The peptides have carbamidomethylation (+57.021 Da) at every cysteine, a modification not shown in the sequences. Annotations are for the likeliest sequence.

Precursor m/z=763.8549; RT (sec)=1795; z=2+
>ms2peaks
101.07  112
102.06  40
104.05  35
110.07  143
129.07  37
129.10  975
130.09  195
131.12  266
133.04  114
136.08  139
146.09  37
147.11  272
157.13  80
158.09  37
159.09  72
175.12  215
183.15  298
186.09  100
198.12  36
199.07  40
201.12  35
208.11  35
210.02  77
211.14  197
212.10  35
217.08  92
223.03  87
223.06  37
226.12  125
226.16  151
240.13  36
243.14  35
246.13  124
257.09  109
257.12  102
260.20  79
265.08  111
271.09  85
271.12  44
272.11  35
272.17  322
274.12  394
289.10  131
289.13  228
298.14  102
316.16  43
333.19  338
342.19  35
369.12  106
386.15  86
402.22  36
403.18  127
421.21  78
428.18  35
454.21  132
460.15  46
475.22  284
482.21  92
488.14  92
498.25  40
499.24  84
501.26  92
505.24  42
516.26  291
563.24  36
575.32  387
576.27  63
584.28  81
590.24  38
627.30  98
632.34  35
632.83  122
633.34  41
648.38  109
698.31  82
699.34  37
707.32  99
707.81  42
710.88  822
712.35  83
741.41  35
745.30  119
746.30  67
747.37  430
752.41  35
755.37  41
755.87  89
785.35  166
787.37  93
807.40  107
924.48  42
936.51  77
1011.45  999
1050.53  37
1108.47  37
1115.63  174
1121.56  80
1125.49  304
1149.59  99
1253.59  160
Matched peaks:
- Imm-E, 102.06
- y1-H2O, 129.10
- y1-NH3, 130.09
- Imm-C(cam), 133.04
- Imm-Y, 136.08
- y1, 147.11
- a2, 246.13
- y2, 260.20
- b2, 274.12
- b3, 402.22
- CKN internal, 403.18
- NPES internal, 428.18
- b4-H2O, 498.25
- b4-NH3, 499.24
- b4, 516.26
- y9²⁺, 563.24
- y10²⁺, 627.30
- y5, 698.31
- y11²⁺, 707.32
- y6, 785.35
- y8, 1011.45
- y9-NH3, 1108.47
- y9, 1125.49
- y10, 1253.59
Peptide call: ICKNPESN[Deamidated]YCLK, probability 99%
PTMs: deamidation on N8; Elemental formula: C64H103N17O22S2; Theoretical neutral mass: 1525.6905 Da; Matched intensity: 37%

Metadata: The analysed material came from Homo sapiens. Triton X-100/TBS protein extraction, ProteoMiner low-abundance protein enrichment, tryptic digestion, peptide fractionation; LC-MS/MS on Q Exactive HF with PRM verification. Conditions of this sample: material: liver tissue; method: LC-MS/MS, Q Exactive HF. Proteolytic enzyme: trypsin. Ion dissociation was performed by HCD.